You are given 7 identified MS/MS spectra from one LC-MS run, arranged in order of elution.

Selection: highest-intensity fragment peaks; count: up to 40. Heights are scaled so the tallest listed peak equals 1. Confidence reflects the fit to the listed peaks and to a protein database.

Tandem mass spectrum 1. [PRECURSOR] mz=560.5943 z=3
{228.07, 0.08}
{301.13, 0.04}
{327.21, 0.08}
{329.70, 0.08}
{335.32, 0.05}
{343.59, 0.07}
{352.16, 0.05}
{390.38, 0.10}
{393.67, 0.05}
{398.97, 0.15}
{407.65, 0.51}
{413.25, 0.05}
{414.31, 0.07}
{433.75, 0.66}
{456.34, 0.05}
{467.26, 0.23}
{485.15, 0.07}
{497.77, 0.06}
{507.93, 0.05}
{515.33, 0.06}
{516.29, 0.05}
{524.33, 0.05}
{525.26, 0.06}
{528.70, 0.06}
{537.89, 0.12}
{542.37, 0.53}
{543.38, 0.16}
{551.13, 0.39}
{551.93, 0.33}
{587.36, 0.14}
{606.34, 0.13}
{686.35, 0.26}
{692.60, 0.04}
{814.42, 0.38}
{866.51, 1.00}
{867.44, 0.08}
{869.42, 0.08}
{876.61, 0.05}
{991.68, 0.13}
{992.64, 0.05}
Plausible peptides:
1. KPNSC(+57.02)VQPYGEDASK [90%]
Precursor error: -0.6 ppm
Share of listed intensity explained: 53%
Order taken from the database: K1-C5, G10-K15
Assignments: 398.97 b7-H2O^2 | 407.65 b7^2 | 433.75 y8^2 | 456.34 b8^2 | 497.77 y9^2 | 537.89 b9^2 | 587.36 b5 | 606.34 y6 | 686.35 b6 | 814.42 b7 | 866.51 y8 | 867.44 y8 M+1

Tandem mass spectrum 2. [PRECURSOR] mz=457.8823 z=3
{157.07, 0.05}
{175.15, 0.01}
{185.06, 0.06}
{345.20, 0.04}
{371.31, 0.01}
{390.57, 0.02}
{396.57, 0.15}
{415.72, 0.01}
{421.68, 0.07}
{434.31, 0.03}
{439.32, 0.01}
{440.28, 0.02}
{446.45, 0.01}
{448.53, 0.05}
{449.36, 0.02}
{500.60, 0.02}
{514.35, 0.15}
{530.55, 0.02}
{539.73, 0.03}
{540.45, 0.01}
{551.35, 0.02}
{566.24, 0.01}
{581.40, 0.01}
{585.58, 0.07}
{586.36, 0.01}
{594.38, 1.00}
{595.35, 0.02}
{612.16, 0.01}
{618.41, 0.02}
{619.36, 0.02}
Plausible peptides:
1. AIC(+57.02)TEELEHGGR [90%]
Precursor error: +0.2 ppm
Share of listed intensity explained: 71%
Taxon: Bacillus subtilis
Order taken from the database: T4-R12
Assignments: 185.06 b2 | 345.20 b3 | 396.57 y10^3 | 434.31 y11^3 | 514.35 y9^2 | 594.38 y10^2

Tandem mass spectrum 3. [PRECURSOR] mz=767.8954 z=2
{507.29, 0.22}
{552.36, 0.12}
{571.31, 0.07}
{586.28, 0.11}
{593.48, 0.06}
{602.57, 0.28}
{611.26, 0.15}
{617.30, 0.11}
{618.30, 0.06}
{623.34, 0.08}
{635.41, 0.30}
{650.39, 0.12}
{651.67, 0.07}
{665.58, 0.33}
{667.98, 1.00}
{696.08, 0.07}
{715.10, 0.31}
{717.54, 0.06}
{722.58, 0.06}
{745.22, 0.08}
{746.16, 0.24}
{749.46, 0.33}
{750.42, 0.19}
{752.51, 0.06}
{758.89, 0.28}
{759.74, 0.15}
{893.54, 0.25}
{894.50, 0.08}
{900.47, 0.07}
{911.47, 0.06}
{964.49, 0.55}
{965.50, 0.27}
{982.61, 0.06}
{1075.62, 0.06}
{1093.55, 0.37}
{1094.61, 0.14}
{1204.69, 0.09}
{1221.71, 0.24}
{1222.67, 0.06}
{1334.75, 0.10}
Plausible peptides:
1. TVIQEAEEQGFKR [99%]
Precursor error: -1.6 ppm
Share of listed intensity explained: 65%
Taxon: Bacillus subtilis
Order taken from the database: G10-R13
Assignments: 507.29 y4 | 571.31 b5 | 602.57 y10-H2O^2 | 611.26 y10^2 | 617.30 y5-H2O | 635.41 y5 | 667.98 y11^2 | 717.54 y12^2 | 758.89 parent-H2O^2 | 893.54 y7 | 894.50 y7 M+1 | 900.47 b8 | 964.49 y8 | 965.50 y8 M+1 | 1075.62 y9-H2O | 1093.55 y9 | 1094.61 y9 M+1 | 1204.69 y10-NH3 or a11 | 1221.71 y10 | 1222.67 y10 M+1 | 1334.75 y11

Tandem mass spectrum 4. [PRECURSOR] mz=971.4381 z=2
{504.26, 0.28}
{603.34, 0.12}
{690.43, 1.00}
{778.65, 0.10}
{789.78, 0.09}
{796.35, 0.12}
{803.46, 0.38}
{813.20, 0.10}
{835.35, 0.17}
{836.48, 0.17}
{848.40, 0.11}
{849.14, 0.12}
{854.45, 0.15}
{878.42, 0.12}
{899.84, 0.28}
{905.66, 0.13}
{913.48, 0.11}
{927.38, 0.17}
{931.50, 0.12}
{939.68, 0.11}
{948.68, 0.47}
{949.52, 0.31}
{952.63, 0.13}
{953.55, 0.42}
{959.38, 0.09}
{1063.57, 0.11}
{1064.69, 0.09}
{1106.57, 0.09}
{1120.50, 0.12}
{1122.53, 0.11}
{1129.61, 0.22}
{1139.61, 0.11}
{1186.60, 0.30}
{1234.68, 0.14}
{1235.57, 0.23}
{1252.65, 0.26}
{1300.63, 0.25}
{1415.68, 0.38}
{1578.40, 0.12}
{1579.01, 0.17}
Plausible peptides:
1. SFEYDNGYYISVDEIK [99%]
Precursor error: -3.3 ppm
Share of listed intensity explained: 49%
Taxon: Bacillus subtilis
Order taken from the database: S1-F2, D13-K16
Assignments: 504.26 y4 | 603.34 y5 | 690.43 y6 | 789.78 y13^2 | 796.35 b7-NH3 | 803.46 y7 | 813.20 b7 | 854.45 y14^2 | 959.38 b8-NH3 | 1129.61 y9 | 1186.60 y10 | 1235.57 b10-NH3 | 1252.65 b10 | 1300.63 y11 | 1415.68 y12

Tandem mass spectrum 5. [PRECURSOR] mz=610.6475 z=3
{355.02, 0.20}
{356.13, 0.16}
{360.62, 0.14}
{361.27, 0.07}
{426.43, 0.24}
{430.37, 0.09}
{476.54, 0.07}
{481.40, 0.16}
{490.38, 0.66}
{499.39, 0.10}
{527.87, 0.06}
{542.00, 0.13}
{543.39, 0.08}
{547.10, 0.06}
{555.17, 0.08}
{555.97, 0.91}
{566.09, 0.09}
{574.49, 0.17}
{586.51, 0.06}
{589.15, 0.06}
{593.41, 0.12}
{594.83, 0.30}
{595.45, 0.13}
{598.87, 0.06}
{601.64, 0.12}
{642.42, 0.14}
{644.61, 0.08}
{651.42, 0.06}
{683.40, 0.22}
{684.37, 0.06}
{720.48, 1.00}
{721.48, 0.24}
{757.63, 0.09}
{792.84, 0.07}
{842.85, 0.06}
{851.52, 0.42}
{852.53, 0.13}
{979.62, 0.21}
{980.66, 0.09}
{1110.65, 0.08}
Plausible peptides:
1. GDHFILPAQMPDFTIK [90%]
Precursor error: +1.4 ppm
Share of listed intensity explained: 63%
Taxon: Bacillus subtilis
Order taken from the database: G1-L6, P7-M10, P11-F13, T14-K16
Assignments: 361.27 y3 | 426.43 b8^2 or y7^2 | 481.40 b9-H2O^2 or y8-H2O^2 | 490.38 y8^2 or b9^2 | 555.97 b10^2 | 574.49 y10^2 | 595.45 b11-H2O^2 | 683.40 b6 | 684.37 b6 M+1 | 720.48 y6 | 721.48 y6 M+1 | 851.52 y7 or b8 | 979.62 y8 or b9 | 1110.65 b10

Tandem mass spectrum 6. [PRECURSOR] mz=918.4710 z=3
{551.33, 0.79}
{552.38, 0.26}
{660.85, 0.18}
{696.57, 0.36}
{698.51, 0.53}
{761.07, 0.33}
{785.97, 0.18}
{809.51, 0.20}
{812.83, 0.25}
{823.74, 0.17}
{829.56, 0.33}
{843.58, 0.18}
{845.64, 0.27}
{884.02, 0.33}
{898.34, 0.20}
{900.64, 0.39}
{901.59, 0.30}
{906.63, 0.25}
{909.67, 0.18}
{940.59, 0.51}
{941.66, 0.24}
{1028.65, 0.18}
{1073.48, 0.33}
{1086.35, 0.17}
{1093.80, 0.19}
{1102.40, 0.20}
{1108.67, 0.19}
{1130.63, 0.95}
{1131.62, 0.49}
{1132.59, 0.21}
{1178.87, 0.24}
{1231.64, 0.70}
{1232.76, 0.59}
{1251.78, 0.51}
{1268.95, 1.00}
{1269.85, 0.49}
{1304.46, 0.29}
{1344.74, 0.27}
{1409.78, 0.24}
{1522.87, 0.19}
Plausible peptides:
1. LTALGEHFAPTLSALTGDEMFPHVAK [99%]
Precursor error: +0.6 ppm
Share of listed intensity explained: 70%
Taxon: Bacillus subtilis
Order taken from the database: L1-A3, G5-A9, P10-L12, S13-A14, D18-E19, P22-V24
Assignments: 551.33 y5 | 552.38 y5 M+1 | 660.85 b13-H2O^2 | 696.57 b14-H2O^2 | 698.51 y6 | 785.97 y22^3 | 812.83 b16^2 | 823.74 y23^3 | 829.56 y7 | 940.59 b9 | 941.66 b9 M+1 | 1028.65 b20^2 | 1073.48 y9 | 1102.40 b21^2 | 1130.63 y10 | 1131.62 y10 M+1 | 1231.64 y11 | 1232.76 y11 M+1 | 1251.78 b12 | 1268.95 b24^2 | 1304.46 b25^2 | 1344.74 y12 | 1409.78 b14 | 1522.87 b15

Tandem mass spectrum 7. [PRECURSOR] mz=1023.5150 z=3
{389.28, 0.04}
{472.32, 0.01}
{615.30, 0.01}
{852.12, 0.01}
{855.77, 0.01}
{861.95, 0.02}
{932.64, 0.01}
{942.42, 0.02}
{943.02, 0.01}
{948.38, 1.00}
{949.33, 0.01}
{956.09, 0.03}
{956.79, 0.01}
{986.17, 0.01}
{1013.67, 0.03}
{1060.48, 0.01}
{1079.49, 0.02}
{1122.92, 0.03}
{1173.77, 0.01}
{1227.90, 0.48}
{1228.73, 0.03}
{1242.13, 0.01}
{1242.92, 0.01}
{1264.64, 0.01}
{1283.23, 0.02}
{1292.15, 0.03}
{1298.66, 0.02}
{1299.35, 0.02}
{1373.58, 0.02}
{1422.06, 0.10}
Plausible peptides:
1. IIPYQPLSMDPAAMVYHYGQTVFEGLK [90%]
Precursor error: +1.4 ppm
Share of listed intensity explained: 80%
Taxon: Bacillus subtilis
Order taken from the database: P3-Q5, P6-L7, D10-K27
Assignments: 948.38 y25^3 | 1013.67 y18^2 | 1079.49 y19^2 | 1122.92 y20^2 | 1227.90 y22^2 | 1298.66 a12 | 1422.06 y25^2

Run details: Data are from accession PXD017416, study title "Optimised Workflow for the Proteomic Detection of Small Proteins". The sample was sourced from Bacillus subtilis subsp. subtilis str. 168. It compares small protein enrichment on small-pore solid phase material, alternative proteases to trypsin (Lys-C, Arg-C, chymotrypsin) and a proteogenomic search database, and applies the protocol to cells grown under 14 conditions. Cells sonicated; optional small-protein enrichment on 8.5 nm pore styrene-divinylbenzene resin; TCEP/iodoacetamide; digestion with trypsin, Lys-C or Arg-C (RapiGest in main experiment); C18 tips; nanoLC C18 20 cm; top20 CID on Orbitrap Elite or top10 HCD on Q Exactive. Recorded for this sample: strain: 168 trp+; material: cells; extract: trypsin digest; method: LTQ Orbitrap Elite, CID. Proteins were cut into peptides with trypsin. Fragmentation mode: CID. The fragment scans are low resolution (about ±0.5 m/z).